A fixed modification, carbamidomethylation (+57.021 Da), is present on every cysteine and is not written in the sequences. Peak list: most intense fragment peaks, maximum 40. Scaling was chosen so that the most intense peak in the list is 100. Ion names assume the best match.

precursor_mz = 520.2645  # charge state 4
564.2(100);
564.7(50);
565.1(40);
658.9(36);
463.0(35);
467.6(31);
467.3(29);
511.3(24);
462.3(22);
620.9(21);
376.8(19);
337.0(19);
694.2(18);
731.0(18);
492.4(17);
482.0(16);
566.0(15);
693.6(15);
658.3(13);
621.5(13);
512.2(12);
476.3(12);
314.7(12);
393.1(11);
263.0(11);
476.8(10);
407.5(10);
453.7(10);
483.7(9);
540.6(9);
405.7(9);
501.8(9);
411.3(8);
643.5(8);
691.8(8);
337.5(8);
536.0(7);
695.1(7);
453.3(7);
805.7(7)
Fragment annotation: no ion series assigned
Matches: unassigned

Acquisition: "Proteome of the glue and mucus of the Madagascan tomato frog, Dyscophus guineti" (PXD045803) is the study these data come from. Taxon: Dyscophus guineti. The sample: time: adult. Digestion was done with trypsin. What were the spectra measured on? Q Exactive. Low-resolution MS/MS; allow 0.5 m/z on fragment masses.